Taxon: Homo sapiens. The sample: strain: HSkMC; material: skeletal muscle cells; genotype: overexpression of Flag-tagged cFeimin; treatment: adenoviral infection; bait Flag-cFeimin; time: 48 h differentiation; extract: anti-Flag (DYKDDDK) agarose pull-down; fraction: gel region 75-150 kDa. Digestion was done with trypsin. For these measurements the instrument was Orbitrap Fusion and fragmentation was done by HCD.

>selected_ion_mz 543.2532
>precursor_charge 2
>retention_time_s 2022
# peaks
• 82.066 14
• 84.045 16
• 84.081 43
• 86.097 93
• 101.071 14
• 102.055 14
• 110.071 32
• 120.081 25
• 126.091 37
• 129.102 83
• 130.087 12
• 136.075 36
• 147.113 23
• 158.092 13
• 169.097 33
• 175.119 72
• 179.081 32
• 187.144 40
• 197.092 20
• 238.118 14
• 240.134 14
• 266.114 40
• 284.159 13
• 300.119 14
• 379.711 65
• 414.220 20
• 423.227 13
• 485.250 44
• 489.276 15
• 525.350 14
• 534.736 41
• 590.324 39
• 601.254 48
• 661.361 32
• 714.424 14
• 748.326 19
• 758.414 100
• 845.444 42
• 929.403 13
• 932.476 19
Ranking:
  REEADFYR	very strong, 99%
Chemical formula: C47H68N14O16; Intensity explained: 27%; Backbone bonds with an ion: 4 of 7; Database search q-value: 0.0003; Precursor neutral mass: 1084.492 Da
Peaks accounted for: 84.045 immonium E-18, 102.055 immonium E, 120.081 immonium F, 136.075 immonium Y, 158.092 y1-17, 175.119 y1, 485.250 y3, 534.736 prec-17(2+), 601.254 b5, 748.326 b6, 929.403 y7